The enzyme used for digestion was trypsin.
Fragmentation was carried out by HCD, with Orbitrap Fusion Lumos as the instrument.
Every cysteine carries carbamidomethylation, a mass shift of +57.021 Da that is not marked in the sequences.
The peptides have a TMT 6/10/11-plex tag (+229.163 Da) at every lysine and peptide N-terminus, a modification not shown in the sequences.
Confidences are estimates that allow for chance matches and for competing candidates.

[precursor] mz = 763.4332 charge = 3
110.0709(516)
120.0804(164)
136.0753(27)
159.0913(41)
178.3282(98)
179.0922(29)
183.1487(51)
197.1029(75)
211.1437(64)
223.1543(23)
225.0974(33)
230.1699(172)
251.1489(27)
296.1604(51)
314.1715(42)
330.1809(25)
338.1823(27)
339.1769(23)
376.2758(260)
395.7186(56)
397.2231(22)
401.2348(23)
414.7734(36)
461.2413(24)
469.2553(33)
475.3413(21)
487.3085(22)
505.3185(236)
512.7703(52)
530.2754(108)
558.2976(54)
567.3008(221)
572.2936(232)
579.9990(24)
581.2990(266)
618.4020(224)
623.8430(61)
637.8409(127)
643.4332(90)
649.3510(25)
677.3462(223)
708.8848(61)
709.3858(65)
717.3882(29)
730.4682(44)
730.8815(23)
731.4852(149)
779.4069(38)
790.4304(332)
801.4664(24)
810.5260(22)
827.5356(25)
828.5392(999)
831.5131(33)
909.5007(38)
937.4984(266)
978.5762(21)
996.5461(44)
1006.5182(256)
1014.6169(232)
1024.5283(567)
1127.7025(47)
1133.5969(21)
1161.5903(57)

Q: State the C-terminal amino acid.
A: It is lysine (K).

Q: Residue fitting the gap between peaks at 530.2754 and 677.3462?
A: The spacing comes out at 147.0708. That corresponds to phenylalanine (F), residue mass 147.0684.

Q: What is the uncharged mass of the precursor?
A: 2287.278 Da, from (m/z − 1.00728) × 3.

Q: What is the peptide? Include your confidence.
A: GNEFLFSHLWPLIEK
P(correct): 99%

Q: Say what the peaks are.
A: imm. H 110.0709 | imm. F 120.0804 | imm. W 159.0913 | PL-CO internal 183.1487 | SH-CO internal 197.1029 | PL internal 211.1437 | HL-CO internal 223.1543 | SH internal 225.0974 | tag ion 230.1699 | HL internal 251.1489 | SHL internal 338.1823 | y1 376.2758 | LWP internal 397.2231 | b2 401.2348 | y5++ 414.7734 | y2-H2O 487.3085 | y2 505.3185 | b3 530.2754 | b8-H2O++ 572.2936 | b8++ 581.2990 | y3 618.4020 | b9++ 637.8409 | a4 649.3510 | b4 677.3462 | b10++ 730.8815 | y4 731.4852 | b11++ 779.4069 | b5 790.4304 | y5-H2O 810.5260 | y5 828.5392 | a6 909.5007 | b6 937.4984 | b7-H2O 1006.5182 | y6 1014.6169 | b7 1024.5283 | y7 1127.7025 | a8 1133.5969 | b8 1161.5903

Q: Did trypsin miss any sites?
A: The peptide contains none.

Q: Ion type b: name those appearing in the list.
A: b2, b3, b4, b5, b6, b7, b8, b9, b10 and b11.

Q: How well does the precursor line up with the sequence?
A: Calc. m/z 763.4330, error +0.3 ppm.